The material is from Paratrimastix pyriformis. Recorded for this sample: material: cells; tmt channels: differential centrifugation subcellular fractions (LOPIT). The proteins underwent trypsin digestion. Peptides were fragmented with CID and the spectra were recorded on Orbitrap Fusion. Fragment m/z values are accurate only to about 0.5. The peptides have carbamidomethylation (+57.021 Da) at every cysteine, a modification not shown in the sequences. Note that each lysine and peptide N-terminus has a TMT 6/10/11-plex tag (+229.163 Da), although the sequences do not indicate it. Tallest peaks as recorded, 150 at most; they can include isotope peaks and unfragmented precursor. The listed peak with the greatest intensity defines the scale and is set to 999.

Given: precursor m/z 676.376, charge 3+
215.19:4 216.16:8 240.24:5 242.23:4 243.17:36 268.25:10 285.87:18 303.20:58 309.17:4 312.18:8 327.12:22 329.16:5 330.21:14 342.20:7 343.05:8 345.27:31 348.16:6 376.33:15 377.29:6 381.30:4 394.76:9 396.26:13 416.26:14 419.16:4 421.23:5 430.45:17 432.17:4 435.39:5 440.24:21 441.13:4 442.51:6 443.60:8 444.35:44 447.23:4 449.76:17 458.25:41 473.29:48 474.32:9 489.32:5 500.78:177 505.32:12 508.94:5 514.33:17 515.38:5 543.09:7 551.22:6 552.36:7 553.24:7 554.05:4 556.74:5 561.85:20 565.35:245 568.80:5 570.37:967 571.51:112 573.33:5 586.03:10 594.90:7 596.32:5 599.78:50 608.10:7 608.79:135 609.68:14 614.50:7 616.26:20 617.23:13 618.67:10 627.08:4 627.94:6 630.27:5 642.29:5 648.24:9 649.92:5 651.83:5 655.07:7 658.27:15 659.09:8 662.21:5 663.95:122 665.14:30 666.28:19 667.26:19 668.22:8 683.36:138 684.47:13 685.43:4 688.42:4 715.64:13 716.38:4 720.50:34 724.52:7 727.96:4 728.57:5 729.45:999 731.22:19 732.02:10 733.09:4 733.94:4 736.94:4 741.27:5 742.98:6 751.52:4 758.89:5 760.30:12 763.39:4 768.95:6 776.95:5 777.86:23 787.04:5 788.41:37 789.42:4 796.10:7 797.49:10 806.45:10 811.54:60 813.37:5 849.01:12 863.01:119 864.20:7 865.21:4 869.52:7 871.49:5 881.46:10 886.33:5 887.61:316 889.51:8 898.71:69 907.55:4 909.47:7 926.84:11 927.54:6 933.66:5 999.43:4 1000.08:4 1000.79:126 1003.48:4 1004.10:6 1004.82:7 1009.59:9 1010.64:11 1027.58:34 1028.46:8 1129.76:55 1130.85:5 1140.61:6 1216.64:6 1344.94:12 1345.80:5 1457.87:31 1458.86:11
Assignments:
303.20  y2
444.35  b6 2+
473.29  y4
474.32  y4 isotope
500.78  b7 2+
565.35  b8 2+
570.37  y5
571.51  y5 isotope
599.78  b9-H2O 2+
608.79  b9 2+
616.26  b3
663.95  b10-H2O 2+
683.36  y6
684.47  y6 isotope
720.50  b11-H2O 2+
729.45  b11 2+
777.86  b12 2+
788.41  b5
789.42  b5 isotope
811.54  y7
863.01  b14 2+
887.61  b6
898.71  y8
1000.79  b7
1027.58  y9
1028.46  y9 isotope
1129.76  b8
1130.85  b8 isotope
1457.87  b11
1458.86  b11 isotope
Best candidate: SIWDGVIESQLPGIQR
Reliability: almost certain
Intensity explained: 79%
Source protein: Uncharacterized protein (PAPYR_5849, A0ABQ8UGS2)
Position in protein: 298-313
Species: Paratrimastix pyriformis
Neutral mass: 2026.106 Da